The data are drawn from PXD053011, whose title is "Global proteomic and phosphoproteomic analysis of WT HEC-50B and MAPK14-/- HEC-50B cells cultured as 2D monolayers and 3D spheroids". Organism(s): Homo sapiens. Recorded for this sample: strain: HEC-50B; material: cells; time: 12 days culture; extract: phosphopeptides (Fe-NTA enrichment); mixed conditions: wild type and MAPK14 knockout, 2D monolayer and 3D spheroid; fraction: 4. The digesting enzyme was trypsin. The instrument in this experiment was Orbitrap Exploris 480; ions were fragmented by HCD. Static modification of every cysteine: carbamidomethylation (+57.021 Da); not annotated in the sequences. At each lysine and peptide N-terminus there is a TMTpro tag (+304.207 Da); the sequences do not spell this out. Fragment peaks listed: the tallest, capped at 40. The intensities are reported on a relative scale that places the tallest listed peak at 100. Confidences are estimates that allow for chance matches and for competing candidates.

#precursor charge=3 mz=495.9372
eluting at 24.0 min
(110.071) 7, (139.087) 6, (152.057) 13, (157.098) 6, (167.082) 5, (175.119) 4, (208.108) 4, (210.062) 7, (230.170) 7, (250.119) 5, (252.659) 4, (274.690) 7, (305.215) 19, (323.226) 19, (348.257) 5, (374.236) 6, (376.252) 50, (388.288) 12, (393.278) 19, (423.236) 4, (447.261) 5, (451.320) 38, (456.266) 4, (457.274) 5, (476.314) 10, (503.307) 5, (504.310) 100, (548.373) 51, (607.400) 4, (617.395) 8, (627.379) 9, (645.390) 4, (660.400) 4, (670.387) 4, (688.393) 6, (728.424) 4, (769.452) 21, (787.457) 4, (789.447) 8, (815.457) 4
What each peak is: none made
Proposed sequence: none found